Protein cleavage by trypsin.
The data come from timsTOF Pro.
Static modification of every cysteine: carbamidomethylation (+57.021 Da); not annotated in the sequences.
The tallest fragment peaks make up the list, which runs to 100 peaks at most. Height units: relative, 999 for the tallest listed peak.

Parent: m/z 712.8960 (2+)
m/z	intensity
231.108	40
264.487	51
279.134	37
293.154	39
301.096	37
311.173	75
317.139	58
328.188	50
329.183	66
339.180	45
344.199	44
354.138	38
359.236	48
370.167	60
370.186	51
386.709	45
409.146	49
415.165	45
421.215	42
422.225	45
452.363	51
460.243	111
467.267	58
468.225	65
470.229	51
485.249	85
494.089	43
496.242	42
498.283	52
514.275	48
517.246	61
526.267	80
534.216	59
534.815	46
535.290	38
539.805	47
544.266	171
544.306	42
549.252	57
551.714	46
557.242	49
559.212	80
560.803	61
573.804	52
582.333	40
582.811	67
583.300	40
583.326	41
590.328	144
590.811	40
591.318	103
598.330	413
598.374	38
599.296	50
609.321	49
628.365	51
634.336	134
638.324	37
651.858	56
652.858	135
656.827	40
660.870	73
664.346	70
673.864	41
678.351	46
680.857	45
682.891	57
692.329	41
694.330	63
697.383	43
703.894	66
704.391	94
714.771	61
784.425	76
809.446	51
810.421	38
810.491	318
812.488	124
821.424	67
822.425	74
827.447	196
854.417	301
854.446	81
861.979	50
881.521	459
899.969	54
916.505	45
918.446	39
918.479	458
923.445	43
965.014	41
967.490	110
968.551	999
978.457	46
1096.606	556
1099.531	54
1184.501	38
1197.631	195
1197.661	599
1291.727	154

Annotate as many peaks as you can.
{"485.25": "y3 +FYR", "598.33": "y4 +L", "810.49": "y6 +VL", "881.52": "y7 +A", "968.55": "y8 +S", "1096.61": "y9 +Q", "1197.66": "y10 +T", "329.18": "b3 +NLT", "544.27": "b5 +QS", "827.45": "b8 +AVL", "468.23": "y3-NH3", "539.81": "y9-H2O++", "590.33": "y10-H2O++", "590.81": "y10-NH3++", "311.17": "b3-H2O", "526.27": "b5-H2O", "809.45": "b8-H2O", "810.42": "b8-NH3", "703.89": "parent-H2O++", "704.39": "parent-NH3++"}

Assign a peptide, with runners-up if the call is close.
NLTQSAVLLFYR
Probability correct: 99%